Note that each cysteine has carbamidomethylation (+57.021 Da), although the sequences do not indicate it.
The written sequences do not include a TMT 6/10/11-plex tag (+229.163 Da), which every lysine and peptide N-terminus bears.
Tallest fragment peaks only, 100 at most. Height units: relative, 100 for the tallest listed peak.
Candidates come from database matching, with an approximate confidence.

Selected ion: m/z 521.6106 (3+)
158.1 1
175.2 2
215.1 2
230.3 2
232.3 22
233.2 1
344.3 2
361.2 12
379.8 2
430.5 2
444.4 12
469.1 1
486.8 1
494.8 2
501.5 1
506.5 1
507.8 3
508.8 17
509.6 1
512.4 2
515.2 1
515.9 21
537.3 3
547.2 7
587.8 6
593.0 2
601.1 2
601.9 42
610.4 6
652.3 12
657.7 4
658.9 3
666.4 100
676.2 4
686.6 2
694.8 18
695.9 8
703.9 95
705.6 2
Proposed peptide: NGKEEGEEGR
Conf.: confident, 99%
PTMs: only the fixed ones | Formula: C58[13C]8H109N17[15N]2O24 | Calculated mass: 1561.8102 Da | Error: -0.1 ppm | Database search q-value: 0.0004 | From protein: BOS complex subunit NOMO1 (Nomo1, Q6GQT9) | Protein positions: 716-725
Assignments: y(2)-NH3 = 215.1, y(2) = 232.3, b(1) = 344.3, y(3) = 361.2, b(3)++ = 379.8, b(4)++ = 444.4, b(5)++ = 508.8, p-H2O+++ = 515.9, b(6)++ = 537.3, y(5) = 547.2, b(7)++ = 601.9, y(9)++ = 610.4, b(8)++ = 666.4, y(6) = 676.2, b(9)++ = 694.8

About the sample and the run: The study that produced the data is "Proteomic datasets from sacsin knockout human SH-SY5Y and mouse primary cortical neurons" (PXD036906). Organism: Mus musculus. Enzyme used for proteolysis: trypsin. Dissociation method: CID. The fragment scans are low resolution (about ±0.5 m/z).